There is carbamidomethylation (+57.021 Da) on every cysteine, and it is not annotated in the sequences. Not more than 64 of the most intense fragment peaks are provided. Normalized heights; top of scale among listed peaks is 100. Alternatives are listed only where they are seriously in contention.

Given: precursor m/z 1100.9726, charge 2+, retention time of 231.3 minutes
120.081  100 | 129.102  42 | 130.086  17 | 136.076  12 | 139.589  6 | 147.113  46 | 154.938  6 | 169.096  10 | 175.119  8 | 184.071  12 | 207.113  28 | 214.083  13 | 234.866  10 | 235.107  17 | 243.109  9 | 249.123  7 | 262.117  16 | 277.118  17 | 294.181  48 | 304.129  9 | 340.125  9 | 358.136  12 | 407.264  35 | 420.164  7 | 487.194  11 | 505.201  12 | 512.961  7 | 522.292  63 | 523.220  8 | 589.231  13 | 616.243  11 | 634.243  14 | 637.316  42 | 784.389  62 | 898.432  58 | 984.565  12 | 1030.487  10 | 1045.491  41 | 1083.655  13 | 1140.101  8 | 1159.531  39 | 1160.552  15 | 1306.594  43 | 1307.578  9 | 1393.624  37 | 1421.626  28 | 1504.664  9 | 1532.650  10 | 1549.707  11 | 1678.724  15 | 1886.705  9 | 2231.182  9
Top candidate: GSGSSFEQS(+27.99)FNFNFDDLFK (prob. 85%)
Formula: C100H133N23O34
Bonds covered: 13 of 18
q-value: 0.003
Precursor neutral mass: 2199.931 Da
Residues whose order the peaks leave open: G1-F6
What each peak is: 147.11 y1; 294.18 y2; 407.26 y3; 522.29 y4; 637.32 y5; 784.39 y6; 898.43 y7; 1045.49 y8; 1159.53 y9; 1306.59 y10; 1421.63 y11; 1549.71 y12; 1678.72 y13; 523.22 b6; 129.10 y1-H2O; 130.09 y1-NH3; 1532.65 y12-NH3; 184.07 b3-H2O; 358.14 b5-H2O; 505.20 b6-H2O; 634.24 b7-H2O; 207.11 internal SF-CO; 235.11 internal SF; 249.12 internal FE-CO; 262.12 internal FN; 277.12 internal FE; 120.08 imm(F)

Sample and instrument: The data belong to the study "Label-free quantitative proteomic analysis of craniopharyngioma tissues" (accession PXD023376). In terms of species, the sample is from Homo sapiens. Sample conditions: material: tumor tissue; clinical group: adamantinomatous craniopharyngioma. The protease here was trypsin. These are HCD spectra acquired on Q Exactive Plus.